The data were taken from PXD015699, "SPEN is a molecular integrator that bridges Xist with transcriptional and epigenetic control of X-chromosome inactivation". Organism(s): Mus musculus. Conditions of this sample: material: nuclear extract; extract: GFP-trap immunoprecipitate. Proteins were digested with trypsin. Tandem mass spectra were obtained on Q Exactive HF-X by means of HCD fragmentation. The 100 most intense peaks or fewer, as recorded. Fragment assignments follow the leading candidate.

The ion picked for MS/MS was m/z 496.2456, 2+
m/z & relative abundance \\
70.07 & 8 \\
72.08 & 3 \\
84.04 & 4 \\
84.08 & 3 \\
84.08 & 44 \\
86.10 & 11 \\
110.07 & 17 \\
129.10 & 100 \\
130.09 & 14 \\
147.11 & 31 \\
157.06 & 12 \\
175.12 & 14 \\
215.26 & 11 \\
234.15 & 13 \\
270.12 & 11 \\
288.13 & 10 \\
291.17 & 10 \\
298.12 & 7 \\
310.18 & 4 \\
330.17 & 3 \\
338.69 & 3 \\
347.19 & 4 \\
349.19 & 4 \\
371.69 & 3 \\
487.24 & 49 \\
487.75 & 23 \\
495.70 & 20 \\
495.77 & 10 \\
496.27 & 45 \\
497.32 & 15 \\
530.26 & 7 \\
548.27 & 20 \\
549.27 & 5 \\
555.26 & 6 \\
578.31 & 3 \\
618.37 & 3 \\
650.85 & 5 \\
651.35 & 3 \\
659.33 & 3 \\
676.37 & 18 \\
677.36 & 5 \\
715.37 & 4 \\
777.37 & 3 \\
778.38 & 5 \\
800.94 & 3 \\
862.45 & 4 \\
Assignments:
- 147.11: y1 +K
- 234.15: y2 +S
- 291.17: y3 +G
- 548.27: y5 +EQ
- 676.37: y6 +K
- 338.69: y6++
- 862.45: y7 +W
- 129.10: y1-H2O
- 130.09: y1-NH3
- 530.26: y5-H2O
- 659.33: y6-NH3
- 330.17: y6-NH3++
- 298.12: b2-H2O
- 555.26: b4-H2O
- 288.13: a2
- 487.24: precursor-H2O++
- 84.04: imm(E-H2O)
- 84.08: imm(K-NH3)
- 487.75: precursor-H2O++ 13C
- 549.27: y5 13C
Ranking:
#1 EWKEQGSK | 99%
Calculated mass: 990.4771 Da
Error: -0.4 ppm
Bonds covered: 6 of 7
Protein match: Delta(24)-sterol reductase (Dhcr24, Q8VCH6)
Position in protein: 80-87
Protein's organism: Mus musculus
Measured neutral mass: 990.477 Da
Order taken from the database: E4-Q5